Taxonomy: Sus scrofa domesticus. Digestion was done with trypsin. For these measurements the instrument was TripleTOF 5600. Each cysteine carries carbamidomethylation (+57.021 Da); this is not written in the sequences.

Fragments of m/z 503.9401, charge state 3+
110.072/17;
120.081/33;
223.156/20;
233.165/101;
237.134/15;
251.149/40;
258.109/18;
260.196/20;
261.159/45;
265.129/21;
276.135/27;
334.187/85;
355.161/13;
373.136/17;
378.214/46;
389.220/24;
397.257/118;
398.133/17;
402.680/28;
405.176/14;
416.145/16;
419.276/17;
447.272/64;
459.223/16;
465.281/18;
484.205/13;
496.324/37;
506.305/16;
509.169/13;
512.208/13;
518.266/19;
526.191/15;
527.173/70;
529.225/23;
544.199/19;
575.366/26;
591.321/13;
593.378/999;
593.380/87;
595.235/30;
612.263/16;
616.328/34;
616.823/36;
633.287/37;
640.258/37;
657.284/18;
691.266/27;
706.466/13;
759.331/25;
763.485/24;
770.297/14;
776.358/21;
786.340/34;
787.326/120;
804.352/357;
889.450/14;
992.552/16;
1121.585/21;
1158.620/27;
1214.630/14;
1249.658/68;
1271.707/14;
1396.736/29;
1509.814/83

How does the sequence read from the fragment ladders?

Neutral precursor mass: 1508.798 Da, from m/z 503.9401 at charge 3+.

y series, read from the C-terminus, beginning at water plus a proton (19.018):
y2 260.196: +241.178 = a mass that would fit K + L/I
y3 397.257: +137.061 = H
y4 496.324: +99.067 = V
y5 593.378: +97.054 = P
y6 706.466: +113.088 = L/I
y7 763.485: +57.019 = G
y9 992.552: +229.067 = a mass that would fit D + N
y10 1121.585: +129.033 = E
y11 1249.658: +128.073 = Q
y12 1396.736: +147.078 = F
Last y -> MH+ (whole peptide): 113.07 = L/I

b ions: N-terminus first, starting mass one proton (1.007):
b2 261.159: +260.152 = a mass that would fit F + L/I
b3 389.220: +128.061 = Q
b4 518.266: +129.046 = E
b5 633.287: +115.021 = D
b7 804.352: +171.065 = a mass that would fit G + N

Given the precursor mass, the b ion at 633.287 and the y ion at 763.485 break bonds that are 114.04 apart: N

Result: LFQEDNGLPVH{241.178}, incomplete where a mass is shown. Each L may be isoleucine.

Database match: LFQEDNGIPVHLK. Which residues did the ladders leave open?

LK weighs 241.179, for the gap of 241.178.
The peptide's calculated mass is 1508.799 Da.

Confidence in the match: 99%
Assigned peaks: 110.072 is Imm-H; 120.081 is Imm-F; 223.156 is int. HL-CO; 233.165 is a2; 237.134 is int. VH; 251.149 is int. HL; 258.109 is int. QE; 260.196 is y2; 261.159 is b2; 276.135 is int. FQ; 334.187 is int. PVH; 373.136 is int. QED; 389.220 is b3; 397.257 is y3; 405.176 is int. FQE; 416.145 is int. EDNG; 447.272 is int. IPVH; 496.324 is y4; 518.266 is b4; 593.378 is y5; 616.328 is y11-H2O^2; 616.823 is y11-NH3^2; 633.287 is b5; 706.466 is y6; 763.485 is y7; 776.358 is a7; 786.340 is b7-H2O; 787.326 is b7-NH3; 804.352 is b7; 992.552 is y9; 1121.585 is y10; 1249.658 is y11; 1396.736 is y12; 1509.814 is precursor